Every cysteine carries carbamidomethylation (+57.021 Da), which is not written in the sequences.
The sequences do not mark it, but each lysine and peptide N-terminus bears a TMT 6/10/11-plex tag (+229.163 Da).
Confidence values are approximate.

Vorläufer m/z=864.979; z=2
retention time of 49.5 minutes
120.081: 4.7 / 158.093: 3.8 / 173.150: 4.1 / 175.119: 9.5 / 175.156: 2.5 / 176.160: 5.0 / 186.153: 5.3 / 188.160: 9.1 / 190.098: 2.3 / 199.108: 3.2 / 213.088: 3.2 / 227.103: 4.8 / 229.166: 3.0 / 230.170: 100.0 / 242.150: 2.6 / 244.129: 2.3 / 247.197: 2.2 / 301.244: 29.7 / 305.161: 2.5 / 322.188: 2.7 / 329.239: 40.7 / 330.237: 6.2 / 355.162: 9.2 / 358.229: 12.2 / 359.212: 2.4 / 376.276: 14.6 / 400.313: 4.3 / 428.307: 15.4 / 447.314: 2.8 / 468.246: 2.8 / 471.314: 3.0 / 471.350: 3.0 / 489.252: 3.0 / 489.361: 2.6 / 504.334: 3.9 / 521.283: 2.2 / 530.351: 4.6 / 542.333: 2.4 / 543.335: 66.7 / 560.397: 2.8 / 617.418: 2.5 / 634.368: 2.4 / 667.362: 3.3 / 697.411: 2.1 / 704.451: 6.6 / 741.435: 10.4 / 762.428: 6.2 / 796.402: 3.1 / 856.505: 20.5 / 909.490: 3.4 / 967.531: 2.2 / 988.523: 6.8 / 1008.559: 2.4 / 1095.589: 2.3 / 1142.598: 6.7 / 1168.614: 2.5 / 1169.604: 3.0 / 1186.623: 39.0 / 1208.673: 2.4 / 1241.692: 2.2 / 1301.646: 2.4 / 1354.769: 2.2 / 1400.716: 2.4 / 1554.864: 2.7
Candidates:
- VVDPTPEQLQAFR: 99%
Formula: C75[13C]4H126N19[15N]O23
Calculated monoisotopic mass: 1727.9409 Da
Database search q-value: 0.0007
Species: Mus musculus
Neutral mass: 1727.943 Da
Fragment matches:
- y(1), 175.119
- y(2), 322.188
- y(4), 521.283
- y(5), 634.368
- y(6), 762.428
- y(8), 988.523
- y(10), 1186.623
- y(11), 1301.646
- y(12), 1400.716
- b(1), 329.239
- b(2), 428.307
- b(3), 543.335
- b(5), 741.435
- b(7), 967.531
- b(8), 1095.589
- b(9), 1208.673
- y(1)-17, 158.093
- y(2)-17, 305.161
- y(10)-18, 1168.614
- y(10)-17, 1169.604
- a(1), 301.244
- a(2), 400.313
- internal PT, 199.108
- internal DP, 213.088
- internal PE, 227.103
- internal QL, 242.150
- internal PEQ, 355.162
- internal PEQL, 468.246
- imm F, 120.081
- tag ion, 230.170

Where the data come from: The sample under study is from Mus musculus. Sample conditions: strain: C57BL/6 background; material: tibialis anterior muscle; health: mixed: healthy and Duchenne muscular dystrophy models; time: 16 weeks of age; multiplexed genotypes: wild type, mdx, mdx52 (3 mice each); fraction: IEF fraction 35. Cleaved with trypsin. Spectra from Q Exactive, fragmentation method HCD.